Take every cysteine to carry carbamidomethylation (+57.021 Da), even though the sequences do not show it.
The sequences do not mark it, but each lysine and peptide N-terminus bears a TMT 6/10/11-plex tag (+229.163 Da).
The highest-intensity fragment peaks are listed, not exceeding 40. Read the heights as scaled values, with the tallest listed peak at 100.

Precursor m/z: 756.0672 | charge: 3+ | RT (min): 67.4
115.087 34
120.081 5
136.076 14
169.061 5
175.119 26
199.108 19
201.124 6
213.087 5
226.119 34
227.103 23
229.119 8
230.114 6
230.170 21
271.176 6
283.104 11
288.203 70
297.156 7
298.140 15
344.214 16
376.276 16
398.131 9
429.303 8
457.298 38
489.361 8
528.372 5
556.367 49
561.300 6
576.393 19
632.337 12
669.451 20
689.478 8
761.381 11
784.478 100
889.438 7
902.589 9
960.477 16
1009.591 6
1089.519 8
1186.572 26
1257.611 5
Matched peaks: y1 = 175.119, y2 = 288.203, y5 = 561.300, y6 = 632.337, y7 = 761.381, y8 = 889.438, y9 = 960.477, y10 = 1089.519, y11 = 1186.572, y12 = 1257.611, b1 = 344.214, b2 = 457.298, b3 = 556.367, b4 = 669.451, b5 = 784.478, b7 = 1009.591, y2-NH3 = 271.176, a2 = 429.303, a3 = 528.372, int PE-CO = 199.108, int LD-CO = 201.124, int DP = 213.087, int PQ = 226.119, int PE = 227.103, int LD = 229.119, int AAS = 230.114, int PQA = 297.156, int APE = 298.140, cleaved tag = 230.170
Candidate peptides: {"NLVLDPQAPEAQEAASDIR": "high"}
PTMs: only the fixed ones | Chemical formula: C94[13C]4H161N26[15N]O34 | Mass error: -0.3 ppm | Intensity explained: 81% | Species: Drosophila melanogaster | Precursor neutral mass: 2265.180 Da | Order taken from the database: P6-Q7, A15-D17

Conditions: Derived from Drosophila melanogaster. The sample: extract: iPOND streptavidin pull-down of EdU-labelled nascent chromatin; multiplexed conditions: EdU pulse and thymidine chase replicates. The digest was prepared with trypsin. MS/MS fragmentation: HCD.